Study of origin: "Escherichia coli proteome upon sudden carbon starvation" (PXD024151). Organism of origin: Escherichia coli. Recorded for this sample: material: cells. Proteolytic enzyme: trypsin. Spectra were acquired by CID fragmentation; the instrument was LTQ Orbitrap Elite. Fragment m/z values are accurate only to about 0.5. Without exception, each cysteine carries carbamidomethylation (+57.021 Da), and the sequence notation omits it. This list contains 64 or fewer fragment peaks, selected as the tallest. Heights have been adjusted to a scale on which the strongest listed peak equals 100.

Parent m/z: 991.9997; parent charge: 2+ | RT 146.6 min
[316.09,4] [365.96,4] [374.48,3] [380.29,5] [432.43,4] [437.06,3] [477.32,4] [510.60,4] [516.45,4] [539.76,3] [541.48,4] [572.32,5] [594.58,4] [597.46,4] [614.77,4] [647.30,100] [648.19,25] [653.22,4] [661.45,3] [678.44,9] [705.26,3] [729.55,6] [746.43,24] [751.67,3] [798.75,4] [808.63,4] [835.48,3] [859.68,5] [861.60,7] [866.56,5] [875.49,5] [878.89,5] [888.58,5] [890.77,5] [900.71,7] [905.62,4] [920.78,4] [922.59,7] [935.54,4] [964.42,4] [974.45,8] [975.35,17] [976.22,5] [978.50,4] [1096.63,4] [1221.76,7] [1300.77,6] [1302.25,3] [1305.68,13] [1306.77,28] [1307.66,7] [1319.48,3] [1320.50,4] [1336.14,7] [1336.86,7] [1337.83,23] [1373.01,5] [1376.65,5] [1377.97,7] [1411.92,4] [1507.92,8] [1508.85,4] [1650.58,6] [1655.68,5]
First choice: LQSM(ox)MAPFSDLVPEVFR [0.70]; else LQSMM(ox)APFSDLVPEVFR [0.25]
Organism: Escherichia coli
Measured neutral mass: 1981.985 Da
Annotation for the first candidate: 647.30 [y5]; 648.19 [y5 13C]; 661.45 [b6-NH3]; 678.44 [b6]; 729.55 [y6-NH3]; 746.43 [y6]; 859.68 [y7]; 922.59 [b8]; 935.54 [y16 2+]; 974.45 [y8]; 1305.68 [y11]; 1319.48 [b12-NH3]; 1376.65 [y12]; 1507.92 [y13]; 1508.85 [y13 13C]